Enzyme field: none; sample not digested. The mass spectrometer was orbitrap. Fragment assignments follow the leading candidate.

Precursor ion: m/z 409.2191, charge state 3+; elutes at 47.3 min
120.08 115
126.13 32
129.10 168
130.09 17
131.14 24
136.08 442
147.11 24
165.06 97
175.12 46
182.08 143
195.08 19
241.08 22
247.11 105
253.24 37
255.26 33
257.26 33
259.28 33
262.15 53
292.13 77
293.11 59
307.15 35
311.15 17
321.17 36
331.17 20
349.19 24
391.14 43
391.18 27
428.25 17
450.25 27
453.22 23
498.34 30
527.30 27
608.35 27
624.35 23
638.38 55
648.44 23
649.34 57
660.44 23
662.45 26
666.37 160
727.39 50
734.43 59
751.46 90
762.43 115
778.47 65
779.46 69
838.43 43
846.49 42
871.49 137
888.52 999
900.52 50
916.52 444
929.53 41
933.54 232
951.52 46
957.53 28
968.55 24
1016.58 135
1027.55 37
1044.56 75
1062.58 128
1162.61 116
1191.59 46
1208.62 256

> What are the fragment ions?
y(1) +Y = 182.08, b(2) +[Gln->pyro-Glu]-QE = 241.08, b(5) +IRR = 666.37, b(6) +L = 779.46, b(7) +H = 916.52, y(2)-H2O = 292.13, y(2)-NH3 = 293.11, y(7)-NH3 = 968.55, b(5)-NH3 = 649.34, b(6)-NH3 = 762.43, b(7)-NH3++ = 450.25, b(8)-NH3 = 1027.55, a(5) = 638.38, a(6) = 751.46, a(7) = 888.52, imm. Y = 136.08

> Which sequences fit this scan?
[Gln->pyro-Glu]-QEIRRLHQY
Estimated confidence: 99%
Also possible: none close

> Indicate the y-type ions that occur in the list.
y1.